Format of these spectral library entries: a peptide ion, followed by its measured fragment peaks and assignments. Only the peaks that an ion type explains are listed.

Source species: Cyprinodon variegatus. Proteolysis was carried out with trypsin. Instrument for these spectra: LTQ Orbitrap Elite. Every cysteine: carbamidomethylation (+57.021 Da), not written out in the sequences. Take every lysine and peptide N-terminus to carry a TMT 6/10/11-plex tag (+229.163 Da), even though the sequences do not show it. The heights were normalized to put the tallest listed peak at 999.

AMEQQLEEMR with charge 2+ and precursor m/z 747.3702
101.071 233 Imm-Q
102.055 120 Imm-E
104.053 152 Imm-M
112.087 90 Imm-R-NH3
158.092 266 y1-NH3
175.119 680 y1
230.170 999 tag ion
273.213 367 a1
289.133 294 y2-NH3
301.207 502 b1
306.160 664 y2
368.158 98 int EQQ-H2O
386.168 90 int EQQ
389.149 147 int MEQ
404.255 93 a2
432.248 338 b2
435.203 244 y3
517.211 93 int MEQQ
533.297 195 a3
561.291 605 b3
564.247 93 y4
661.356 92 a4
677.330 154 y5
689.349 632 b4
789.409 227 a5
805.386 150 y6
817.410 630 b5
916.420 90 y7-NH3
930.491 119 b6
933.449 195 y7
1031.542 81 a7
1059.531 186 b7
1062.482 176 y8
1193.522 242 y9
1493.726 678 prec
Posterior probability: 99%

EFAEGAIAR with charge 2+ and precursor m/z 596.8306
102.055 252 Imm-E
112.087 70 Imm-R-NH3
120.081 84 Imm-F
158.092 147 y1-NH3
175.119 619 y1
229.130 178 y2-NH3
230.171 999 tag ion
331.218 193 a1
359.213 251 b1
487.298 286 y5
506.282 229 b2
549.324 79 a3
577.319 315 b3
616.339 114 y6
706.363 225 b4
763.382 818 b5
806.422 322 a6
834.420 575 b6
1192.651 659 prec
Posterior probability: 99%

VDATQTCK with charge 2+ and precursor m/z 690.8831
230.170 999 tag ion
301.244 202 a1
329.238 150 b1
376.276 93 y1
444.264 422 b2
487.307 57 a3
515.303 140 b3
536.306 142 y2
588.356 76 a4
598.339 20 b4-H2O
616.350 117 b4
637.353 177 y3
716.411 56 a5
726.394 25 b5-H2O
744.409 121 b5
748.388 34 y4-NH3
765.412 106 y4
817.460 31 a6
845.451 42 b6
866.457 78 y5
920.476 17 y6-NH3
937.499 101 y6
977.488 20 a7
1005.481 21 b7
1052.522 106 y7
1380.755 358 prec
Posterior probability: 99%